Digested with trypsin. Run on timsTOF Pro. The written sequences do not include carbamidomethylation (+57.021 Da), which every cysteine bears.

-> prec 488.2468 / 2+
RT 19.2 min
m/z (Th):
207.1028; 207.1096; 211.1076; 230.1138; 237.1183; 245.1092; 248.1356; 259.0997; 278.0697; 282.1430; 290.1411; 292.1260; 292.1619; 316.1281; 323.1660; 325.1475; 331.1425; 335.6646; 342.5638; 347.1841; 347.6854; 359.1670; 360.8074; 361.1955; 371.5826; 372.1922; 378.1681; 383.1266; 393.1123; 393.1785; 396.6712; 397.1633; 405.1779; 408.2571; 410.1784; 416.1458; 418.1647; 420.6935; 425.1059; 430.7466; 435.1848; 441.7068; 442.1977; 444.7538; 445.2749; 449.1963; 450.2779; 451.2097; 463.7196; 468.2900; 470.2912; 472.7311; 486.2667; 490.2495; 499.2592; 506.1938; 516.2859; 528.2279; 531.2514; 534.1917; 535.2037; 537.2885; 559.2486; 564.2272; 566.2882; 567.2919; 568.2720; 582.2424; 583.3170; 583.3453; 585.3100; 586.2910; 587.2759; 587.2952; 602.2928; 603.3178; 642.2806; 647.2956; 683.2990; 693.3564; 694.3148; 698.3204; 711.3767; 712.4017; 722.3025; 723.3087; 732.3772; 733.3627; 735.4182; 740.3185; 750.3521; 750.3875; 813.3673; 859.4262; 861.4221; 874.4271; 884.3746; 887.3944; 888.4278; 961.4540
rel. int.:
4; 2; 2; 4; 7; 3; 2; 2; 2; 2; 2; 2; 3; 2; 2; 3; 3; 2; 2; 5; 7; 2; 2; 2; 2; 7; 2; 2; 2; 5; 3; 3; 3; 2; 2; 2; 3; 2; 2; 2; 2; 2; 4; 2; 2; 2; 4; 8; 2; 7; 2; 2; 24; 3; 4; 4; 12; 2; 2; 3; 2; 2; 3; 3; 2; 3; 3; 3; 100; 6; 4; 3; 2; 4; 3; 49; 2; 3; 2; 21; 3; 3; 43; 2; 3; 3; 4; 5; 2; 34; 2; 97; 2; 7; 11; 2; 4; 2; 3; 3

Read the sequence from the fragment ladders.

Precursor (2+) at m/z 488.2468: neutral mass 974.479 Da.

y series, C-terminal end first, starting from the mass of water plus a proton (19.018):
y2 290.1411: +271.1233 = maybe D + R; order not shown
y4 486.2667: +196.1256 = maybe P + V; order not shown
y5 583.3170: +97.0503 = P
y6 711.3767: +128.0597 = Q
y7 874.4271: +163.0504 = Y
Last y ion to whole peptide (MH+): 101.06 = T

In the b series, reading runs from the N-terminus and begins at a proton (1.007):
b ion 393.1785: +392.1712 = a gap that this step does not resolve
b ion 587.2759: +194.0974 = maybe G + H, or P + P; order not shown
Final b -> MH+ less water: 370.20 = a gap that this step does not resolve

Given the precursor mass, the b ion at 587.2759 and the y ion at 486.2667 break bonds that are 97.05 apart: P
Given the precursor mass, the b ion at 587.2759 and the y ion at 290.1411 break bonds that are 99.08 apart: V

These steps get as far as TYQPPV[gap 271.1233], leaving the gaps open.

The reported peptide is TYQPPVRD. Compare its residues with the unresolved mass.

Gap 271.1233 -> RD (271.128)
Calculated mass 974.482 Da; observed 974.479 Da.

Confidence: 0.99
Assignments: 290.1411 y2, 486.2667 y4, 583.3170 y5, 292.1619 y5^2+, 711.3767 y6, 874.4271 y7, 393.1785 b3, 587.2759 b5, 372.1922 y3-NH3, 566.2882 y5-NH3, 693.3564 y6-H2O, 347.1841 y6-H2O^2+, 347.6854 y6-NH3^2+, 237.1183 a2, 450.2779 int PPVR